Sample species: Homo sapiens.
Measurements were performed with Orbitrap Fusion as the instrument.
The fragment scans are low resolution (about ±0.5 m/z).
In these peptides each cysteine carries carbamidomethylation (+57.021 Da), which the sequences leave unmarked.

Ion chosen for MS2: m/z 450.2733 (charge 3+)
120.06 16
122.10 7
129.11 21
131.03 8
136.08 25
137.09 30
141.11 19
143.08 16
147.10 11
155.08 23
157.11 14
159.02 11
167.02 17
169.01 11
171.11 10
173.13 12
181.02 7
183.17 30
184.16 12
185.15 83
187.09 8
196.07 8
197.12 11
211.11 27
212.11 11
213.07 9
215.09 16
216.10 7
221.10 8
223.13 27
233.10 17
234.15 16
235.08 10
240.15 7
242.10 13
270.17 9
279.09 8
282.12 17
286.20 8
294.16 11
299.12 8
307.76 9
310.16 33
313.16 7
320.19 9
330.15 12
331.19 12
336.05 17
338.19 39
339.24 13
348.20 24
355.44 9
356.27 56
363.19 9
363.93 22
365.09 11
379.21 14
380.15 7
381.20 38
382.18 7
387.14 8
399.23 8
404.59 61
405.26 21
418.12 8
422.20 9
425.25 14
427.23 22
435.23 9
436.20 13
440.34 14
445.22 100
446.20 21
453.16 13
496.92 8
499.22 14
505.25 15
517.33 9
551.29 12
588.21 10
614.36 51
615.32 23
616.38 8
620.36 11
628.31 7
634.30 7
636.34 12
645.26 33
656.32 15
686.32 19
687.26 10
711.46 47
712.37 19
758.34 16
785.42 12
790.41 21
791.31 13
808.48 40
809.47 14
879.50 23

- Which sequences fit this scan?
  GTTPLAPPPK(+8)PVR(+10) (prob. 0.99)

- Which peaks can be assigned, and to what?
  a2 131.03
b2 159.02
y1 185.15
b3-H2O 242.10
y6++ 356.27
y3-H2O 363.19
y3 381.20
y3 isotope 382.18
y7++ 404.59
y8++ 440.34
y9++ 496.92
y4 517.33
y5 614.36
y5 isotope 615.32
y6 711.46
y6 isotope 712.37
y7 808.48
y7 isotope 809.47
y8 879.50

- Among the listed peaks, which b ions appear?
  b2.

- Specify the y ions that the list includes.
  y1, y3, y4, y5, y6, y7, y8 and y9.

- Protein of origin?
  RalBP1-associated Eps domain-containing protein 1 (REPS1, Q96D71), residues 692 to 704.